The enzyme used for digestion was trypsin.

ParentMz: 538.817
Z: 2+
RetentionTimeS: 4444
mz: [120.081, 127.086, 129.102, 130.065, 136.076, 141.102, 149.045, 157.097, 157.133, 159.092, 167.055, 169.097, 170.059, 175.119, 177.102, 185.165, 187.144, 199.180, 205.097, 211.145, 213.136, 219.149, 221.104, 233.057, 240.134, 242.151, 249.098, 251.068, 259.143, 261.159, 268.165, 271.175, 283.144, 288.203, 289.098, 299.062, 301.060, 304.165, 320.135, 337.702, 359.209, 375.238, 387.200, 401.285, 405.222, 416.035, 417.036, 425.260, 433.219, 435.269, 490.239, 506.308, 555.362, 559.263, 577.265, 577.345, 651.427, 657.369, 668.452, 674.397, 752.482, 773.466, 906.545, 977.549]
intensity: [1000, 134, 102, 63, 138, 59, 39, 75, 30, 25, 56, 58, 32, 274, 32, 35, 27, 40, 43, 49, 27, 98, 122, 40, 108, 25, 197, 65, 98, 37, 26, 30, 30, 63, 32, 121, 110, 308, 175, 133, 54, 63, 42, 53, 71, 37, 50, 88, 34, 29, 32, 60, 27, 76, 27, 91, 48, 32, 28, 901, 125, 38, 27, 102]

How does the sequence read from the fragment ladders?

The precursor's neutral mass is 1075.619 Da, given m/z 538.817 and charge 2+.

Reading the y ions from the C-terminus, with water plus a proton (19.018) as the start:
y1 175.119: +156.101 = R
y2 288.203: +113.084 = L/I
y3 435.269: +147.066 = F
y4 506.308: +71.039 = A
y5 577.345: +71.037 = A
y6 674.397: +97.052 = P
y7 773.466: +99.069 = V
y9 977.549: +204.083 = a mass that would fit F + G
How far from the last y ion to MH+? 99.08 = V

We read the b series from the N-terminus, starting from a proton (1.007):
b(n) 157.097: +156.090 = a mass that would fit R, or G + V
b(n) 304.165: +147.068 = F

Given the precursor mass, the b ion at 157.097 and the y ion at 977.549 break bonds that are 57.01 apart: G

Result: VGFVPAAFLR, 1075.618 Da (calculated). Caveat: nothing in these steps tells L from I.

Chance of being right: 0.99
Annotated peaks:
120.081 → imm(F)
674.397 → y6
304.165 → b3
175.119 → y1
337.702 → y6 2+
240.134 → int PAA
129.102 → a2
977.549 → y9
577.345 → y5
157.097 → b2
288.203 → y2
506.308 → y4
141.102 → int PA-CO
169.097 → int PA
205.097 → int GF
387.200 → int PAAF
773.466 → y7
261.159 → int FL
657.369 → y6-NH3
177.102 → int GF-CO
271.175 → y2-NH3
435.269 → y3
268.165 → int VPA